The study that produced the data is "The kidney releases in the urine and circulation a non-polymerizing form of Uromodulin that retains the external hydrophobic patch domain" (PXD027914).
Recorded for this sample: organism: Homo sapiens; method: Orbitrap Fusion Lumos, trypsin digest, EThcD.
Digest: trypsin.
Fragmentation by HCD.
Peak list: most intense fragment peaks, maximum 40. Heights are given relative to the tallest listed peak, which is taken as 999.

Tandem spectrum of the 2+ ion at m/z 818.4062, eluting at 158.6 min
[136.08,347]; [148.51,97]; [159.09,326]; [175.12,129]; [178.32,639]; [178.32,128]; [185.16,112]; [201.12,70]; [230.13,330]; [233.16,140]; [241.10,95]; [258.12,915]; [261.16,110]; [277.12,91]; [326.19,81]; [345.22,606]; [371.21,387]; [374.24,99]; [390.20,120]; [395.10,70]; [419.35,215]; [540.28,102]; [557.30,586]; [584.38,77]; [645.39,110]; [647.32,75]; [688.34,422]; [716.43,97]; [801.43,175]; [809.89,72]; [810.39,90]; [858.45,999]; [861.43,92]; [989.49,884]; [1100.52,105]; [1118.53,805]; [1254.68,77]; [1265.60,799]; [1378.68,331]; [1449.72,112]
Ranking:
1. WALFEMGLMPDGIR - 99%
Mods: none
Observed mass: 1634.798 Da
Residues the ladder does not order: P10-D11, G12-I13
Fragment assignments:
imm(W) 159.09
y1 175.12
a2 230.13
internal LF-28 233.16
b2 258.12
internal LF 261.16
internal FE 277.12
y3 345.22
b3 371.21
internal LFE 390.20
y5-17 540.28
y5 557.30
b5 647.32
y6 688.34
y7 801.43
parent-17(2+) 809.89
parent-17(2+) 13C 810.39
y8 858.45
y9 989.49
y10-18 1100.52
y10 1118.53
y11 1265.60
y12 1378.68
y13 1449.72